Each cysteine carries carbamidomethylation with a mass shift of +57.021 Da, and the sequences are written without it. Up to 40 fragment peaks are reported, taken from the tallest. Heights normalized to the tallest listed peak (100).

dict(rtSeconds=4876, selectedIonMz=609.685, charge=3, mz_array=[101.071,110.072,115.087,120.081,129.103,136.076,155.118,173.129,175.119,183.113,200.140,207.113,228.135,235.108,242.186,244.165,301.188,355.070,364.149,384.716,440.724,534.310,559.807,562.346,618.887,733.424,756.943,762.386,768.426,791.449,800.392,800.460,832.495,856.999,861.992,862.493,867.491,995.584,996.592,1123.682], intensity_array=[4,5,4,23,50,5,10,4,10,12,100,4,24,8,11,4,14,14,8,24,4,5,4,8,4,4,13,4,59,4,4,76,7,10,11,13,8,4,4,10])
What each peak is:
- y2, 244.165
- y3, 301.188
- y7, 768.426
- y7++, 384.716
- y8, 867.491
- y9, 995.584
- y10, 1123.682
- y10++, 562.346
- y11++, 618.887
- y13++, 756.943
- y14++, 800.460
- y15++, 856.999
- b2, 228.135
- y1-H2O, 129.103
- y14-H2O++, 791.449
- a2, 200.140
- internal SF-CO, 207.113
- internal SF, 235.108
- internal IK, 242.186
- internal SFE, 364.149
- immonium Q, 101.071
- immonium F, 120.081
- y9 isotope, 996.592
Match: NLSFEIKKVPLQEGPK
Probability: 0.99
Modifications: none
Molecular formula: C84H139N21O24
Monoisotopic mass: 1826.0302 Da
Cleavages seen: 10 of 15
Protein: Tyrosine-protein phosphatase non-receptor type 12 (PTPN12, Q05209)
Location: 433-448
Species: Homo sapiens
Measured neutral mass: 1826.033 Da
Residues the ladder does not order: F4-E5, P10-E13, P15-K16

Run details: Sample: Homo sapiens. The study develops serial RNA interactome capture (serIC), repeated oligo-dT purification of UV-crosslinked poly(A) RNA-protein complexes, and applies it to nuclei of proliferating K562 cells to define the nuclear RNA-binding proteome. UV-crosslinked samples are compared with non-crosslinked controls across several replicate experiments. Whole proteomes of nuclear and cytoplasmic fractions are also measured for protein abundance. Experimental condition: strain: K562; material: cytoplasmic fraction; extract: total protein; method: nanoLC-MS/MS Q Exactive Plus, data-dependent. The digesting enzyme was trypsin. Ions fragmented via HCD.